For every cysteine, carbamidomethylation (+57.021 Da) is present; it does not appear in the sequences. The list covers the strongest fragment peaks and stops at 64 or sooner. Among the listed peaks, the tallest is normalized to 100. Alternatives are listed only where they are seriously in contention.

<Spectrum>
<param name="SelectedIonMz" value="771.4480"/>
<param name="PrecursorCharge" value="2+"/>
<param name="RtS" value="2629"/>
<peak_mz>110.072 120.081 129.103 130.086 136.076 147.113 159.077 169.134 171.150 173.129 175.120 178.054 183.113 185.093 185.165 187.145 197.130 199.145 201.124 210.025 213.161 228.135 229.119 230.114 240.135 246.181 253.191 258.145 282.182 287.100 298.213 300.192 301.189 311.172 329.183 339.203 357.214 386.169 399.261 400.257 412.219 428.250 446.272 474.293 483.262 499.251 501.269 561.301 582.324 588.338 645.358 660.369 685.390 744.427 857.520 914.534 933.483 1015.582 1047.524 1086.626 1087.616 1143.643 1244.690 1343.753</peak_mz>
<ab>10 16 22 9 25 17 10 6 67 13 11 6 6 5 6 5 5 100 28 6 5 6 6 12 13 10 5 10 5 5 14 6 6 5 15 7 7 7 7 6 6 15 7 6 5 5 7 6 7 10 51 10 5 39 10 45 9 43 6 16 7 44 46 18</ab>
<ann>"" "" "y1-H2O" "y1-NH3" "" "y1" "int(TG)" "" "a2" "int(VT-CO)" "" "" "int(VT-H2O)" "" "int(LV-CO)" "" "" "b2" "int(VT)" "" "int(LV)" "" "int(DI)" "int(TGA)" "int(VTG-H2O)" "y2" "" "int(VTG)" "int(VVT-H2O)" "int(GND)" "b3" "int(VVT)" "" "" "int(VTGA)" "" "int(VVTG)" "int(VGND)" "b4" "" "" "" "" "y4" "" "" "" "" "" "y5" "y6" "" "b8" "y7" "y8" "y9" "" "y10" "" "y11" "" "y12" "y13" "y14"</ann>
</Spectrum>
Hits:
#1 VVVTGATGLVGNDIVK - 99%
Elemental formula: C68H120N18O22
Theoretical neutral mass: 1540.8825 Da
Precursor error: -0.7 ppm
Share of listed intensity explained: 77%
Cleavages seen: 13 of 15
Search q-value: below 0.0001
Protein: NAD-dependent epimerase/dehydratase domain-containing protein (FUG_LOCUS416618, A0A2H3GBU6)
Location: 3-18
Observed mass: 1540.881 Da
Order not shown by the fragments: D13-I14

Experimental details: Derived from Fusarium graminearum. Stress granule-enriched fraction separated by SDS-PAGE; bands excised and trypsin digested; EASY-nLC-1000 with PepMap C18, 90 min gradient; Q Exactive, positive mode, data-dependent top-10 HCD. Experimental condition: extract: stress granule-enriched fraction. Enzymatic digestion was performed using trypsin. MS used: Q Exactive.